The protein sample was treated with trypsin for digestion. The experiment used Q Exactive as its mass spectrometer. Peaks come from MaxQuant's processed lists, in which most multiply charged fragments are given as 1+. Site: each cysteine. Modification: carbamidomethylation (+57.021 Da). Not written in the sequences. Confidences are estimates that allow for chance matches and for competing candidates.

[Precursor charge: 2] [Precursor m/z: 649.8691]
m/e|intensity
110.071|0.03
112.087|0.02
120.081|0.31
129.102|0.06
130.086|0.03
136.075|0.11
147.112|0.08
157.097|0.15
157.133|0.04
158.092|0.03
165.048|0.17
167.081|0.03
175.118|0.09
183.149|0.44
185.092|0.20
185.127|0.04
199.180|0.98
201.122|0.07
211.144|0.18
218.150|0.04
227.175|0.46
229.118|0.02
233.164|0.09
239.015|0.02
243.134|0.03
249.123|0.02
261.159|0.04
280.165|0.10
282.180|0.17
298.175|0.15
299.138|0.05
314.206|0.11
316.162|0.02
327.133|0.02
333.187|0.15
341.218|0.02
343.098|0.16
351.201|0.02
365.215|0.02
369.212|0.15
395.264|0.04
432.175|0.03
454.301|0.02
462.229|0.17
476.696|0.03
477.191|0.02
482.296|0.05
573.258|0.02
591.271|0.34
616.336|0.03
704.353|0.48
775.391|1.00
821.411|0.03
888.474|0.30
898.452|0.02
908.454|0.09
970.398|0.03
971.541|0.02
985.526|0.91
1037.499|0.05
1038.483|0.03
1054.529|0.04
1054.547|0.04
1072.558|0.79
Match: LISPIAIEEGTR
Conf.: firm
Runners-up: -
Monoisotopic mass: 1297.7242 Da; Mass error: -0.4 ppm; Backbone bonds with an ion: 9 of 11; Cleavage: one end was not made by the enzyme
Annotated peaks: 175.12 is y1 | 333.19 is y3 | 462.23 is y4 | 591.27 is y5 | 704.35 is y6 | 775.39 is y7 | 888.47 is y8 | 985.53 is y9 | 1072.56 is y10 | 227.18 is b2 | 314.21 is b3 | 158.09 is y1-NH3 | 316.16 is y3-NH3 | 573.26 is y5-H2O | 1054.55 is y10-H2O | 199.18 is a2 | 157.10 is SP-CO internal | 157.13 is IA-CO internal | 167.08 is SP-H2O internal | 183.15 is PI-CO internal | 185.09 is SP internal | 185.13 is IA internal | 201.12 is IS internal | 211.14 is PI internal | 243.13 is IE internal | 280.17 is ISP-H2O internal | 282.18 is PIA internal | 298.18 is ISP internal | 369.21 is SPIA internal | 395.26 is PIAI internal | 112.09 is immonium R-NH3